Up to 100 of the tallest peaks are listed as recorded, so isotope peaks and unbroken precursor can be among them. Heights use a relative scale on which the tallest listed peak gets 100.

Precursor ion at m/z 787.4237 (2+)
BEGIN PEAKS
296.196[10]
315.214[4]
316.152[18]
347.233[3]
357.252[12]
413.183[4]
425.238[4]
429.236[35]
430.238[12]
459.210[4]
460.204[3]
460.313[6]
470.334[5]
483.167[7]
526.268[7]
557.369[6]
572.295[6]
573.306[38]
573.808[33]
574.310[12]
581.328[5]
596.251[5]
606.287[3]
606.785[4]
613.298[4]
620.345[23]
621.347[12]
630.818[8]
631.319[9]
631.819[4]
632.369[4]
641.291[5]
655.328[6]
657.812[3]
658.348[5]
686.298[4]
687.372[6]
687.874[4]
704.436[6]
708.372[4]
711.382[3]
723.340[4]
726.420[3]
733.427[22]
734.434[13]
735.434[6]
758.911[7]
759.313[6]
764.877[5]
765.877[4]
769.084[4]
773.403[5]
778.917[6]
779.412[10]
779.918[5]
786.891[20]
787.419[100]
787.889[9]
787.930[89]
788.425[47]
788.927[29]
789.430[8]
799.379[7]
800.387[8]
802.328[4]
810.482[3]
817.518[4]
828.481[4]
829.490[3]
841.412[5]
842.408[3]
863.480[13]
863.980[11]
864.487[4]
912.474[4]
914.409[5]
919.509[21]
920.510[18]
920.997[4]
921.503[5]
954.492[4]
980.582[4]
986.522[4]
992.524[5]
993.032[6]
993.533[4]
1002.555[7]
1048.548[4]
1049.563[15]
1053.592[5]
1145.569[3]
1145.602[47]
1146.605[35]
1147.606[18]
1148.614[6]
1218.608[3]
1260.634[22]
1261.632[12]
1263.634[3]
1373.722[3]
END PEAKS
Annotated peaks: b3-18 296.196 | SLD internal 316.152 | y3 347.233 | PEW internal 413.183 | b4 429.236 | b4 13C 430.238 | WLC[Carbamidomethyl] internal 460.204 | y4 460.313 | PEWL internal 526.268 | y9(2+) 573.306 | y9(2+) 13C 573.808 | y9(2+) 13C2 574.310 | y5 620.345 | y5 13C 621.347 | y10(2+) 630.818 | y10(2+) 13C 631.319 | y10(2+) 13C2 631.819 | b6 655.328 | PEWLC[Carbamidomethyl] internal 686.298 | y6 733.427 | y6 13C 734.434 | y6 13C2 735.434 | precursor-17(2+) 778.917 | precursor(2+) 787.419 | PEWLC[Carbamidomethyl]I internal 799.379 | b7 841.412 | b7 13C 842.408 | y7 919.509 | y7 13C 920.510 | b8 954.492 | y8 1048.548 | y9 1145.602 | y9 13C 1146.605 | y9 13C2 1147.606 | y9 13C3 1148.614 | y10 1260.634 | y10 13C 1261.632 | y11 1373.722
Candidate: LSLDPEWLC[Carbamidomethyl]ILSK
Reliability: 99%
Modified residues: carbamidomethylation on C9
Chemical formula: C72H116N16O21S
Theoretical neutral mass: 1572.8222 Da
Precursor mass error: +6.8 ppm
Backbone bonds with an ion: 9 of 12
Measured neutral mass: 1572.833 Da

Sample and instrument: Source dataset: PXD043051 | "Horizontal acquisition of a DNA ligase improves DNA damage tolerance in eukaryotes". Organism(s): Adineta vaga. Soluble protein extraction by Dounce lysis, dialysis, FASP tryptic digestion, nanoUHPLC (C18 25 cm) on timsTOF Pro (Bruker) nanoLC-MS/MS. The enzyme used for digestion was trypsin. The instrument in this experiment was timsTOF Pro.